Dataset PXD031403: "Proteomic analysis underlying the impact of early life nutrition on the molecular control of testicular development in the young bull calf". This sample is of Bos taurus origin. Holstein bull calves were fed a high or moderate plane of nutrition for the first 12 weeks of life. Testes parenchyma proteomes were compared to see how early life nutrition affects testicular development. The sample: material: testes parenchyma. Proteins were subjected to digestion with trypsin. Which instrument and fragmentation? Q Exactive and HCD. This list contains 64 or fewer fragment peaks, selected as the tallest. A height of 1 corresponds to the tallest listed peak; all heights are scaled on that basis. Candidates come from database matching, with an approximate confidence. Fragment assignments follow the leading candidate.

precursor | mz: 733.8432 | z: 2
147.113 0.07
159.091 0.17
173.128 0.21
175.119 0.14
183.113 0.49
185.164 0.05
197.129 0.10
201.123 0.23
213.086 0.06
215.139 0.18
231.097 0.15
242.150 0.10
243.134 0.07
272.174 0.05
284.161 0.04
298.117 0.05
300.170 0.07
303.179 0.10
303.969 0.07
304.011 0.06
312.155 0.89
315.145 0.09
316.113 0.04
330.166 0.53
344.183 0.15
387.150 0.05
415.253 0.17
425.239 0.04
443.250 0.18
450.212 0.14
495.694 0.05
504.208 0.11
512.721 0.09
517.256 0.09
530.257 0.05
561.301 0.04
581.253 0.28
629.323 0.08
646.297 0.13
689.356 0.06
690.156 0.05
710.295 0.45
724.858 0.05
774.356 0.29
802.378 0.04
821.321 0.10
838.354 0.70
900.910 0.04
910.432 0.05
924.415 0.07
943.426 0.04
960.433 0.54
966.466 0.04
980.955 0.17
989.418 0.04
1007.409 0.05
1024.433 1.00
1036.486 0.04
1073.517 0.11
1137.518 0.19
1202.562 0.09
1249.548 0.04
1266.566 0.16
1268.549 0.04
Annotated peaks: 175.12 -> y1+; 303.18 -> y2+; 450.21 -> y3+; 581.25 -> y4+; 710.30 -> y5+; 838.35 -> y6+; 1024.43 -> y7+; 512.72 -> y7++; 1137.52 -> y8+; 1266.57 -> y9+; 201.12 -> b2+; 330.17 -> b3+; 443.25 -> b4+; 629.32 -> b5+; 517.26 -> y4-CH4SO+; 646.30 -> y5-CH4SO+; 774.36 -> y6-CH4SO+; 821.32 -> y6-NH3+; 960.43 -> y7-CH4SO+; 1007.41 -> y7-NH3+; 504.21 -> y7-NH3++; 1073.52 -> y8-CH4SO+; 1202.56 -> y9-CH4SO+; 183.11 -> b2-H2O+; 312.16 -> b3-H2O+; 425.24 -> b4-H2O+; 173.13 -> a2+; 415.25 -> a4+; 213.09 -> internal TE-H2O; 215.14 -> internal EI-CO; 231.10 -> internal TE; 243.13 -> internal EI; 272.17 -> internal IW-CO; 300.17 -> internal IW; 315.15 -> internal WQ; 344.18 -> internal TEI; 530.26 -> internal TEIW; 159.09 -> W immonium
Candidates, best first:
  VTEIWQEMM[Oxidation]QR	0.95
Explained intensity: 85%
Backbone bonds with an ion: 9 of 10
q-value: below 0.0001
Observed mass: 1465.672 Da
Order not fixed by the main ion series: V1-T2